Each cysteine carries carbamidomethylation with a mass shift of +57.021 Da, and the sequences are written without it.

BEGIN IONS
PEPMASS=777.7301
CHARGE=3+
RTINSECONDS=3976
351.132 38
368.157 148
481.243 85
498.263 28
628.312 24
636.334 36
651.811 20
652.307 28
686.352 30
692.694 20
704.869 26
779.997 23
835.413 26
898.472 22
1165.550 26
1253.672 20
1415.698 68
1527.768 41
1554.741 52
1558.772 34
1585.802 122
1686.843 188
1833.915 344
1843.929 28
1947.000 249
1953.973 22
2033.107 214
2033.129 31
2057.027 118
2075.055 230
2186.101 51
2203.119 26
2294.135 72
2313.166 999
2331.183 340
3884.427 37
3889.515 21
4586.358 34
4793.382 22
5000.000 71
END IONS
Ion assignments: y5 = 636.334, y10 = 1165.550, y11^2 +H = 651.811, y12 +L = 1415.698, y14 +GI = 1585.802, y15 +T = 1686.843, y16 +F = 1833.915, y17 +L = 1947.000, y18 +Q = 2075.055, y19 +Q = 2203.119, b4 = 498.263, b11 = 1253.672, y15-17^2 = 835.413, y18-18 = 2057.027, y19-17 = 2186.101, b3-17 = 368.157, b4-17 = 481.243, b5-17 = 628.312, b8-18 = 898.472, b17-18 = 1953.973, precursor = 2331.183, y11^2 13C = 652.307
ID: QQQLFTGILHSQENAFENVK
Match confidence: 99%
PTMs: none; Elemental formula: C103H159N29O33; Monoisotopic mass: 2330.1655 Da; Error: +1.3 ppm; Share of listed intensity explained: 55%; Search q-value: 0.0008

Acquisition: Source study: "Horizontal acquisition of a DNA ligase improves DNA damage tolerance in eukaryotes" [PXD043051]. organism=Adineta vaga. The sample: material: whole animal soluble protein extract. Digested with trypsin. What were the spectra measured on? timsTOF Pro.